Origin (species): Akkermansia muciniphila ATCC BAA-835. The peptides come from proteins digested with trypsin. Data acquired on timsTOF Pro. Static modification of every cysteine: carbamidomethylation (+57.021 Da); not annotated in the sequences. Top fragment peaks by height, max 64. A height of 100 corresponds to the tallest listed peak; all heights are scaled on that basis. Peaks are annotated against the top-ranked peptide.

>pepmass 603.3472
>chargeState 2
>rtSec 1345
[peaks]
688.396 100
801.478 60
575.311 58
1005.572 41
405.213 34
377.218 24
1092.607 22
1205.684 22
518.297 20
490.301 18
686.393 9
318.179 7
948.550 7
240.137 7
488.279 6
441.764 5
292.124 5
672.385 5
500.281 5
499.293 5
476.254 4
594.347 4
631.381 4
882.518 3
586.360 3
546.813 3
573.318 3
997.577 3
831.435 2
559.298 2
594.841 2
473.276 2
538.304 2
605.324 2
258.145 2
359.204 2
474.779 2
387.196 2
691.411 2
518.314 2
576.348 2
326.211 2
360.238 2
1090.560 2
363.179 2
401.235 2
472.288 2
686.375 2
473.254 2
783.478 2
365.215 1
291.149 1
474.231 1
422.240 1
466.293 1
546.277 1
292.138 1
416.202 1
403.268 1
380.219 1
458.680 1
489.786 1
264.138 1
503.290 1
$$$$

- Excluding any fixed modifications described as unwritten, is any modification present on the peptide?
  No modifications to list.

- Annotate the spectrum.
  y4 (488.279) | y5 +S (575.311) | y6 +L (688.396) | y7 +I (801.478) | y8 +F (948.550) | y8++ (474.779) | y9 +G (1005.572) | y9++ (503.290) | y10 +S (1092.607) | b3 +LSG (258.145) | b4 +F (405.213) | b5 +I (518.297) | b6 +L (631.381) | y7-H2O (783.478) | b3-H2O (240.137) | b5-H2O (500.281) | a4 (377.218) | a5 (490.301) | precursor-H2O++ (594.347) | precursor-NH3++ (594.841) | precursor (1205.684) | internal GFI (318.179)

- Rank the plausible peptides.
  LSGFILSEIAR - confident, 99%

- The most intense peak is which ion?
  Identity of m/z 688.396: y6 - the last 6 residues (LSEIAR), charge 1+.

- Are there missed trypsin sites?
  None were missed.

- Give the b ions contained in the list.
  b3, b4, b5 and b6.